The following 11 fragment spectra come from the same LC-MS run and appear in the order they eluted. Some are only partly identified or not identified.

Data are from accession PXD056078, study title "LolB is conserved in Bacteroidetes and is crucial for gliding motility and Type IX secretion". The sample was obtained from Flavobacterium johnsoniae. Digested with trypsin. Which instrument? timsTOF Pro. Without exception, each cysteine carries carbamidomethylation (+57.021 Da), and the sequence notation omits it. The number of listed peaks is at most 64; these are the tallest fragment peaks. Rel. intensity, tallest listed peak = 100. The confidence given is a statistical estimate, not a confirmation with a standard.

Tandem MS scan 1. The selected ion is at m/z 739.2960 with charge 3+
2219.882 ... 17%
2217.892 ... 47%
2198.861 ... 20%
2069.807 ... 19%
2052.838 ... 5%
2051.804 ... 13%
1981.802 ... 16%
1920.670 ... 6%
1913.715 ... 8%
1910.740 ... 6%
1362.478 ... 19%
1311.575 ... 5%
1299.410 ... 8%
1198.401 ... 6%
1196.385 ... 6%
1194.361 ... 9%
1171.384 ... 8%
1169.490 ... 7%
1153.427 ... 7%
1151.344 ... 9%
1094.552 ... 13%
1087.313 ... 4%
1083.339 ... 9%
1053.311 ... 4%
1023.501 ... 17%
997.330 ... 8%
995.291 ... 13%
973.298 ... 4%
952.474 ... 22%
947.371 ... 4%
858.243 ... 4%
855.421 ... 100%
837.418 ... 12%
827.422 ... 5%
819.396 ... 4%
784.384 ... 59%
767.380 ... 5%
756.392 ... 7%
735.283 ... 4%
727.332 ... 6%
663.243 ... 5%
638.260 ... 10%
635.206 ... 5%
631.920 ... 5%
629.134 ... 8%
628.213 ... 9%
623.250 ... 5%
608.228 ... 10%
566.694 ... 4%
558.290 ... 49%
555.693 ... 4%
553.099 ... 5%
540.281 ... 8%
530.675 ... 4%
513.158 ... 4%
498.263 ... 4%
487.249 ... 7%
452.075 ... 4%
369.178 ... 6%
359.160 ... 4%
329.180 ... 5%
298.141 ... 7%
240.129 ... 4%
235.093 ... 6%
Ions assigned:
ion	m/z
y2	235.093
internal-APE	298.141
b3	329.180
b4-17	369.178
b5	487.249
b6-18	540.281
b6	558.290
a8	756.392
b8	784.384
a9	827.422
b9-18	837.418
b9	855.421
b19-17(2+)	947.371
b10	952.474
b11	1023.501
b12	1094.552
b19	1910.740
b20	1981.802
b21-17	2051.804
Shortlist: {"KAEGTAPEAPAAESESTTEASE with an iron(III) ion in place of three protons (+52.911 Da); the site is not settled": "40%"}

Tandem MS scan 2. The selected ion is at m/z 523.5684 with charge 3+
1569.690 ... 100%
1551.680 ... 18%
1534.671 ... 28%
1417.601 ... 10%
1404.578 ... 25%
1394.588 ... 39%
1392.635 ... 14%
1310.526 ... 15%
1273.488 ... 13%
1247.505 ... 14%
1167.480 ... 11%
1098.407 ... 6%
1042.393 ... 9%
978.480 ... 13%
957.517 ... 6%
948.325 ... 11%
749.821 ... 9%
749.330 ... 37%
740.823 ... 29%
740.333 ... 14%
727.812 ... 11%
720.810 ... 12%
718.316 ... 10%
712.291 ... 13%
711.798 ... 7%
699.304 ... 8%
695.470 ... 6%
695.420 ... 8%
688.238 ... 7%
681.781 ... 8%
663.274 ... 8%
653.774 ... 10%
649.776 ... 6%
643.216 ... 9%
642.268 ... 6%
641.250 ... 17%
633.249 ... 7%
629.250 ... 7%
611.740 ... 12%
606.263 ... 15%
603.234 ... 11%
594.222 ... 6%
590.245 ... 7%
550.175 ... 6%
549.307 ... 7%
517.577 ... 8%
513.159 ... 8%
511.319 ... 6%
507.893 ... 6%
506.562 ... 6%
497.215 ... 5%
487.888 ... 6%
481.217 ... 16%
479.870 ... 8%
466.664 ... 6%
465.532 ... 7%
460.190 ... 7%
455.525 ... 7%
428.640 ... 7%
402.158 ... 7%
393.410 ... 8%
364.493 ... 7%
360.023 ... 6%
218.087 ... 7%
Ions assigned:
ion	m/z
b11-17(2+)	603.234
y10(2+)	606.263
b11(2+)	611.740
y6	695.420
b13(2+)	711.798
y12(2+)	720.810
y13-18(2+)	740.333
y13-17(2+)	740.823
y13(2+)	749.330
y8	957.517
b10-17	1042.393
b13-18	1404.578
Shortlist: {"AGTQTDFDGKYSIK and a calcium ion in place of two protons (+37.947 Da), position not fixed by the fragments": "90%"}

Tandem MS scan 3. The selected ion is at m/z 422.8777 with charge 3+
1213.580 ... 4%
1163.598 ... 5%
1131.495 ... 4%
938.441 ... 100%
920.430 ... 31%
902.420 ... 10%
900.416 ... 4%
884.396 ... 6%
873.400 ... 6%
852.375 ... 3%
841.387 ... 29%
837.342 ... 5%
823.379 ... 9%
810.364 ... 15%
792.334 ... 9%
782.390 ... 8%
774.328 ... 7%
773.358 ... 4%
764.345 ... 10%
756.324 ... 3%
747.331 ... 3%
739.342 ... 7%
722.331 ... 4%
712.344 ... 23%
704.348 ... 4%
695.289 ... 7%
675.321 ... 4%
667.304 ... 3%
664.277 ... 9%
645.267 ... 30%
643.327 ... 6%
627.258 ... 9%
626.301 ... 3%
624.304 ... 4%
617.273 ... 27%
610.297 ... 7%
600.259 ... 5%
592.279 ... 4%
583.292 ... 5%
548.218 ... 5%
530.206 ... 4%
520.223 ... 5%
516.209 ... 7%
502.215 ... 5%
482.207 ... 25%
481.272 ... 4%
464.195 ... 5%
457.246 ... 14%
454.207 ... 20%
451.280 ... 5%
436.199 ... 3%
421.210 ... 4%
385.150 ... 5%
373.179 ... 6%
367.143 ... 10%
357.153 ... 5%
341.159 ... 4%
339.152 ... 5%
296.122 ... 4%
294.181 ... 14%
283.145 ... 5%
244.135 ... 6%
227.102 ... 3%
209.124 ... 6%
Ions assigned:
ion	m/z
internal-PE	227.102
y2	294.181
internal-PES[Dehydrated]	296.122
internal-ES[Dehydrated]W-18	367.143
internal-ES[Dehydrated]W	385.150
y3	457.246
internal-PES[Dehydrated]W	482.207
internal-ES[Dehydrated]WY	548.218
b6	624.304
y4-17	626.301
y4	643.327
internal-PES[Dehydrated]WY	645.267
y5	712.344
internal-PES[Dehydrated]WYF	792.334
y6-18	823.379
y6	841.387
y7-18	920.430
y7	938.441
Shortlist: {"AEKPES[Dehydrated]WYFK": "85%"}

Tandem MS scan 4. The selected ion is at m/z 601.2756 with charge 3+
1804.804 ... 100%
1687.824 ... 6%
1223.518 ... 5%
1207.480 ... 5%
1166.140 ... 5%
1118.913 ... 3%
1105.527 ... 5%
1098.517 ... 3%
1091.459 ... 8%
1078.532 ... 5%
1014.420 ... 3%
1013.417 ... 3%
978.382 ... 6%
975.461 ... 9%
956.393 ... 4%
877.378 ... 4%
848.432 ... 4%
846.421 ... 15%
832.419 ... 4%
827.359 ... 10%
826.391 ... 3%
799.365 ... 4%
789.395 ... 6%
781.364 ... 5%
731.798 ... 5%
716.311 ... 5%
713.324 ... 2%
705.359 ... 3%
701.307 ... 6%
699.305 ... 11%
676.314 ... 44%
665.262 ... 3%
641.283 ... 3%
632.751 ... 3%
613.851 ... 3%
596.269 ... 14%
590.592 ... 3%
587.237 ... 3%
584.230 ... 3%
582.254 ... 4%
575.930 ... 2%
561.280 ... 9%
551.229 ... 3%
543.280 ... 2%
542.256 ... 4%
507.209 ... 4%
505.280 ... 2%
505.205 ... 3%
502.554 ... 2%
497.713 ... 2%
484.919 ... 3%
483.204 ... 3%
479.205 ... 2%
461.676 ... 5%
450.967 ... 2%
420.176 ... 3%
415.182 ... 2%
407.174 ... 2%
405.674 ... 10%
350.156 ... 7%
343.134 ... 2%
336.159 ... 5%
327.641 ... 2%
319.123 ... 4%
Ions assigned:
ion	m/z
b5(2+)	350.156
b6-17(2+)	405.674
internal-EGID	415.182
b3-18	420.176
b8(2+)	507.209
y5-18	543.280
y5	561.280
y6	676.314
b5	699.305
y7	789.395
a6	799.365
b6	827.359
y8	846.421
b7	956.393
y9	975.461
b8	1013.417
b8 M+1	1014.420
b10-18	1223.518
Shortlist: {"NWHNFQEGIDAVDEK": "90%"}

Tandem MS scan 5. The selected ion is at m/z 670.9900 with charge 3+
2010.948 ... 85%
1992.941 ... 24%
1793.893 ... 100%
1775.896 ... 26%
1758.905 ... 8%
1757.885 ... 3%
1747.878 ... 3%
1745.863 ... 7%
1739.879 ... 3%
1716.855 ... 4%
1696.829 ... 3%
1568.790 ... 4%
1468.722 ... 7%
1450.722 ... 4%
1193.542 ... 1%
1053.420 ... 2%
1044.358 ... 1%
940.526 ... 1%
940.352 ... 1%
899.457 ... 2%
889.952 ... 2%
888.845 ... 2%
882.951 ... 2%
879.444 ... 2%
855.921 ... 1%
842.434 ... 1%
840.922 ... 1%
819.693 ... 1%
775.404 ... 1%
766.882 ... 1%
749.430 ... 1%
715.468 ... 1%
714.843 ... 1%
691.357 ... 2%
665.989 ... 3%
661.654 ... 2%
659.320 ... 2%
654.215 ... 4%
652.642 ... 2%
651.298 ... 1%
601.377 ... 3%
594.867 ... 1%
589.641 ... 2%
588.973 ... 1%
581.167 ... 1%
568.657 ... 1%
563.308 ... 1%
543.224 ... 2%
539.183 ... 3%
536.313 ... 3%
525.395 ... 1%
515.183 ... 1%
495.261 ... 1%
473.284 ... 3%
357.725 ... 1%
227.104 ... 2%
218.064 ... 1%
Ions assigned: no assignments
Shortlist: none found

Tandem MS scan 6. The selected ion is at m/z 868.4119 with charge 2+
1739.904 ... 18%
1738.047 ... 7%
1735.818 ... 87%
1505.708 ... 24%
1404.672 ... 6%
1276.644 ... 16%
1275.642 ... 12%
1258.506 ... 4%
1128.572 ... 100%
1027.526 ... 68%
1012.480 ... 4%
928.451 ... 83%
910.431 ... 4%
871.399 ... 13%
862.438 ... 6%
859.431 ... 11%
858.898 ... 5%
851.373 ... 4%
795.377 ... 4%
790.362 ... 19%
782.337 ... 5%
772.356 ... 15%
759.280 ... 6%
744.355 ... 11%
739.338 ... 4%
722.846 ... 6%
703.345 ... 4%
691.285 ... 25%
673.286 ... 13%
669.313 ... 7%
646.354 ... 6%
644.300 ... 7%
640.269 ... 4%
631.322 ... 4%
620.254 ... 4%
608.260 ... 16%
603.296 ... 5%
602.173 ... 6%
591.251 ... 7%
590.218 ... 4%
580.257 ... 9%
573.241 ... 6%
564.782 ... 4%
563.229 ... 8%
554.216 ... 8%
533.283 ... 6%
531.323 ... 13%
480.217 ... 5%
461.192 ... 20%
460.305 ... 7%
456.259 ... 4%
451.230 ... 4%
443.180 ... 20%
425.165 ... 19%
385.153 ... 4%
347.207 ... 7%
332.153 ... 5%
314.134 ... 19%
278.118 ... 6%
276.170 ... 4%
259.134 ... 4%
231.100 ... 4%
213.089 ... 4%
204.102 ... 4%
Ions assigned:
ion	m/z
b2-18	213.089
b2	231.100
y2	276.170
b3-18	314.134
b3	332.153
y3	347.207
b4-18	443.180
b4	461.192
y5	531.323
y11(2+)	564.782
b5	608.260
y6	646.354
b6-18	691.285
y14-18(2+)	744.355
b7-18	790.362
y15-17(2+)	795.377
y9-18	910.431
y9	928.451
y10	1027.526
y11	1128.572
b12-18	1258.506
y12	1275.642
y12 M+1	1276.644
y13	1404.672
y14	1505.708
p	1735.818
Shortlist: {"ETTEFTVN[Ammonia-loss]GQDALATR": "50%", "ETTEFTVNGQ[Ammonia-loss]DALATR": "25%"}

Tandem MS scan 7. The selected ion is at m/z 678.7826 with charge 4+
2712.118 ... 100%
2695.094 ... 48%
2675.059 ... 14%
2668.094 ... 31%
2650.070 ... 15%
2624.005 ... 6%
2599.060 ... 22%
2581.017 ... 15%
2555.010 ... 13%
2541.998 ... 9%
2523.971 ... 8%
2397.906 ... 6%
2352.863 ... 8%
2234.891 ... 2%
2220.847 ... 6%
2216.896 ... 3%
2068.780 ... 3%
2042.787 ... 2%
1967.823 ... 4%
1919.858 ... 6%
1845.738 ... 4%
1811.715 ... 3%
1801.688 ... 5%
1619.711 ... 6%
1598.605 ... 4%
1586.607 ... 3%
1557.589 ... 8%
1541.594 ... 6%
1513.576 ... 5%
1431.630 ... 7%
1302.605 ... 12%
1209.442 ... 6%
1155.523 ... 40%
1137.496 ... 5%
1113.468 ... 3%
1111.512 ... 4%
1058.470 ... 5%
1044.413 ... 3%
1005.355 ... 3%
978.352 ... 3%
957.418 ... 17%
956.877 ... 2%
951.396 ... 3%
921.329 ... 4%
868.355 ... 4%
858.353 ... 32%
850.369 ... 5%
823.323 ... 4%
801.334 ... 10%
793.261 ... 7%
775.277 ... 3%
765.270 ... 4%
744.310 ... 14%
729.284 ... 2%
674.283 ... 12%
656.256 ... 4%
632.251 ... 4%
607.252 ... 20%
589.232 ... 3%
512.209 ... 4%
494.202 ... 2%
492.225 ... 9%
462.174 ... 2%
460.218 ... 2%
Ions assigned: no assignments
Shortlist: unknown

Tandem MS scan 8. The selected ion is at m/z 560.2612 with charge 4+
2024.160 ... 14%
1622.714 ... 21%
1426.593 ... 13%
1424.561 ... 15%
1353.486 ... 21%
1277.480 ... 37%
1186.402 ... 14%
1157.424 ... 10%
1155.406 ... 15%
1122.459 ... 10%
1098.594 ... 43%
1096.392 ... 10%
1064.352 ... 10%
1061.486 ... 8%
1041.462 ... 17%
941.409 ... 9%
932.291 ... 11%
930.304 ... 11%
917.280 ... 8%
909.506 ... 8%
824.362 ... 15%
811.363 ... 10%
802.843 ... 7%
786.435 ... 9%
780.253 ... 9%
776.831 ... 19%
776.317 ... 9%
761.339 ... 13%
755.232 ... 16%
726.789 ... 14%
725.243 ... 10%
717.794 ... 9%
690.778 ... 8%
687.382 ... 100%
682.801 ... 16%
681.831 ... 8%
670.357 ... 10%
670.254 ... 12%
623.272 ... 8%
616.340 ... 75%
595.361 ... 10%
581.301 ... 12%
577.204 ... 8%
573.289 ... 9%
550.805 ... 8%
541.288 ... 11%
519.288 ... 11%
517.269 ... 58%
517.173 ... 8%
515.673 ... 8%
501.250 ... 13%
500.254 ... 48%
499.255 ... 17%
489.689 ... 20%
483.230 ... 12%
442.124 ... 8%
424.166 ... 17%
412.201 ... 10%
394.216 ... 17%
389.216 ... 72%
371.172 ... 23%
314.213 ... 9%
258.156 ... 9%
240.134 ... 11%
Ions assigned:
ion	m/z
y4	389.216
y5-17	500.254
y5	517.269
y12-17(2+)	541.288
b6	573.289
y6	616.340
y7-17	670.357
y7	687.382
y8	786.435
y17-18(2+)	824.362
b9	930.304
y21(2+)	1041.462
y12	1098.594
b11-18	1122.459
b17	1622.714
Shortlist: {"GVITDSDGM[Oxidation]PLPGASVAVQGGQK and a calcium ion in place of two protons (+37.947 Da), position not fixed by the fragments": "40%"}

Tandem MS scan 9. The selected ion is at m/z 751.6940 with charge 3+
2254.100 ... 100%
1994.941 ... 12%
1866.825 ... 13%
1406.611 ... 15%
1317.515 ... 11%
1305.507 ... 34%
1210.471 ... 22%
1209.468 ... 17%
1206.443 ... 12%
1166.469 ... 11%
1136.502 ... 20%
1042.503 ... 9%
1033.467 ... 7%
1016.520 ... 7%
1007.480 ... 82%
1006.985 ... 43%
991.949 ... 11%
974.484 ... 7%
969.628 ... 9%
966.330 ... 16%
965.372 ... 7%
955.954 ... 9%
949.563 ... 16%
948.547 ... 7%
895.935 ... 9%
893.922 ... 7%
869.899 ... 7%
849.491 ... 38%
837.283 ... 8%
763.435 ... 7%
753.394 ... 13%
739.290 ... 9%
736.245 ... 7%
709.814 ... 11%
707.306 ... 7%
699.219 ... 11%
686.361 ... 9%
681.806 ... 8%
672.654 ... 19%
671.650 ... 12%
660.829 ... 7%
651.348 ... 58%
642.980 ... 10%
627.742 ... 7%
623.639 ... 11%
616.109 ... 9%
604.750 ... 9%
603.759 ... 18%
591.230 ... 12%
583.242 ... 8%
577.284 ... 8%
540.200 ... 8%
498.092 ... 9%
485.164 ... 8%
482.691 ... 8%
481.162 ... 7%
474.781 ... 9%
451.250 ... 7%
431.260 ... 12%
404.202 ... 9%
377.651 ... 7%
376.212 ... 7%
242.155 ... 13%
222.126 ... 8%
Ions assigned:
ion	m/z
y4	431.260
y9(2+)	474.781
y6	651.348
b6	736.245
y8	849.491
y9	948.547
b10	1206.443
b11	1305.507
y18-17	1994.941
Shortlist: {"LQPESQNLNEVVVVGYGVQK with an iron(III) ion in place of three protons (+52.911 Da); the site is not settled": "40%"}

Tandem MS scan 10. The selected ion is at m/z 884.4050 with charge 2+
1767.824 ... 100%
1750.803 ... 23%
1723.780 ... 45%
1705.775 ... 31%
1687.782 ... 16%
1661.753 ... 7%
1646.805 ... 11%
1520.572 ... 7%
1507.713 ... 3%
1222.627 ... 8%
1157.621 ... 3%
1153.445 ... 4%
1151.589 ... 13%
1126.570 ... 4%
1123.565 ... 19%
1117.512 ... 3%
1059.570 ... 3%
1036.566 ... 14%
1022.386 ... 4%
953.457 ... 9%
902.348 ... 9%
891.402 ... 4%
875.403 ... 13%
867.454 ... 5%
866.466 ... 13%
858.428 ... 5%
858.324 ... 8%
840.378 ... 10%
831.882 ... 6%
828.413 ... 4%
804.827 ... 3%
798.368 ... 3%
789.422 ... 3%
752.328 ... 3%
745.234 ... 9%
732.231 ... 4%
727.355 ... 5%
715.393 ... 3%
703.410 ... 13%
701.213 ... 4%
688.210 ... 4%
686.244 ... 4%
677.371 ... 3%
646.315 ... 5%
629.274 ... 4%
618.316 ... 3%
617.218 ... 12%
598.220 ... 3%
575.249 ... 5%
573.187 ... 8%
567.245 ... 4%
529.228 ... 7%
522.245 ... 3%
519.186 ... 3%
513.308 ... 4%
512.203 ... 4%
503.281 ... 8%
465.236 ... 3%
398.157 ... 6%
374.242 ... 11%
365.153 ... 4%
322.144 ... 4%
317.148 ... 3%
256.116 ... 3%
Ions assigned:
ion	m/z
y3	374.242
y4	503.281
b6	617.218
y6	703.410
b7	732.231
y7	866.466
p-18(2+)	875.403
b9	902.348
y9	1036.566
y10	1151.589
Shortlist: {"GATTDFDGLYSIEVQK + an aluminium ion in place of three protons (+23.958 Da) (site open)": "40%"}

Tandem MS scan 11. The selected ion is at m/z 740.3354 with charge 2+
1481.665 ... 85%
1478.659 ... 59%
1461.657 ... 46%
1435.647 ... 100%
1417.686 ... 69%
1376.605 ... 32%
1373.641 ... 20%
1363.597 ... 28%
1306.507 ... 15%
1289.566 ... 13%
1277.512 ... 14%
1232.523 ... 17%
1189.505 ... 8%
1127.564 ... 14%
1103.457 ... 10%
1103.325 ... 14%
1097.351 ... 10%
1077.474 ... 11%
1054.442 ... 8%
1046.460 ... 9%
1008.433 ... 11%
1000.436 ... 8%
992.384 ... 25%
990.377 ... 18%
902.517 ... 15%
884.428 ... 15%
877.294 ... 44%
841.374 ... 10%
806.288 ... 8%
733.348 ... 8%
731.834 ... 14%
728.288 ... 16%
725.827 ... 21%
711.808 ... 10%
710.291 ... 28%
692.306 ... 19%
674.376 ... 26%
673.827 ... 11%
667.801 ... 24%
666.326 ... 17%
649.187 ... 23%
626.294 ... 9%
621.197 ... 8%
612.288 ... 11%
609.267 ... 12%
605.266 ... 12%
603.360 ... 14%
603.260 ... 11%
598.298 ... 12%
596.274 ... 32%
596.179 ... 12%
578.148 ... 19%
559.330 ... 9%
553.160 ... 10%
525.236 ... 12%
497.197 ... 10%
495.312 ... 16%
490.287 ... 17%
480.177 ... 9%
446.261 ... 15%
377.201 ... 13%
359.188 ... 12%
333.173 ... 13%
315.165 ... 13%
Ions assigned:
ion	m/z
y3-18	359.188
y3	377.201
y4	490.287
b4	578.148
y5	603.360
b5	649.187
b7	877.294
y8	902.517
b8	990.377
b9	1103.457
b10	1232.523
Shortlist: {"VFYDAIDIIETK and an iron(III) ion in place of three protons (+52.911 Da), position not fixed by the fragments": "90%"}